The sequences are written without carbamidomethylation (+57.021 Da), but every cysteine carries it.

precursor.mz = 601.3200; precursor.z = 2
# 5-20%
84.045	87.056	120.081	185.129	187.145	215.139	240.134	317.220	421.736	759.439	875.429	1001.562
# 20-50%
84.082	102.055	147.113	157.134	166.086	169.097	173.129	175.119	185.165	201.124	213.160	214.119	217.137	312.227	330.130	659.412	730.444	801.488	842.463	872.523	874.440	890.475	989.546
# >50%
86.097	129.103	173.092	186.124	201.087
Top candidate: AQ[Deamidated]EAAATQLGLK (90%)
Modified residues: deamidation on Q2; Calculated mass: 1200.6350 Da; Mass error: -8.0 ppm; Observed mass: 1200.625 Da
Matched peaks: 84.05 [Imm-E-H2O], 84.08 [Imm-K-NH3], 86.10 [Imm-L/I], 102.06 [Imm-E], 129.10 [y1-H2O], 147.11 [y1], 173.09 [a2], 201.09 [b2], 214.12 [int(AAA)], 317.22 [y3], 330.13 [b3], 659.41 [y6], 730.44 [y7], 801.49 [y8], 872.52 [y9], 1001.56 [y10]

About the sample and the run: organism=Homo sapiens. Cleaved with trypsin. Frag. method: HCD.